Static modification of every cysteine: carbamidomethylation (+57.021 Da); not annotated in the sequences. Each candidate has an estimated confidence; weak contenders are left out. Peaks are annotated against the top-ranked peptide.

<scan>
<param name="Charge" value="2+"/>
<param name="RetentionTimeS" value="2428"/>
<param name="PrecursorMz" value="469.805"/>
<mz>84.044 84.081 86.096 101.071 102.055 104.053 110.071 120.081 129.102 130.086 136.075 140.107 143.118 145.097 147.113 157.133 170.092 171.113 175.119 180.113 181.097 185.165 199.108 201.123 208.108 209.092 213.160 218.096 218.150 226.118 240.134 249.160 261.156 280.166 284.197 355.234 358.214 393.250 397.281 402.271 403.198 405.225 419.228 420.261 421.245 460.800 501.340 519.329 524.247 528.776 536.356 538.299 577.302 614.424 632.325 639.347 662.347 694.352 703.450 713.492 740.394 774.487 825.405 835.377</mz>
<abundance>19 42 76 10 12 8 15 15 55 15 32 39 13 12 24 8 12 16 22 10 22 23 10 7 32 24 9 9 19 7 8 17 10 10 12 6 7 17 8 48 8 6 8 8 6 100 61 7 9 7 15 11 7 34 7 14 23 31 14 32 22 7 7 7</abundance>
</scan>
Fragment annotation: 460.800 prec-H2O++; 86.096 L/I immonium; 501.340 y4; 129.102 y1-H2O; 402.271 y3; 84.081 K-NH3 immonium; 614.424 y5; 208.108 b2-H2O; 713.492 y6; 147.113 y1; 209.092 b2-NH3; 185.165 int. VI-CO; 218.150 y2; 84.044 Q-NH3 immonium; 130.086 y1-NH3; 703.450 b6-H2O; 284.197 int. VK[Propionyl]; 101.071 a1; 213.160 int. VI; 397.281 int. IVK[Propionyl]; 420.261 b4-H2O; 226.118 b2; 519.329 b5-H2O; 201.123 y2-NH3; 774.487 b7-H2O; 355.234 int. VK[Propionyl]A; 421.245 b4-NH3
Match: QPVIVK[Propionyl]AK (90%)
Modified residues: propionylation on K6 | Formula: C44H79N11O11 | Matched intensity: 58% | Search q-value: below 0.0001 | Order taken from the database: Q1-P2

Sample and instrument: Species listed for the study: Escherichia coli and Homo sapiens. The protease used was trypsin. Instrument: Orbitrap Eclipse (fragmentation by HCD).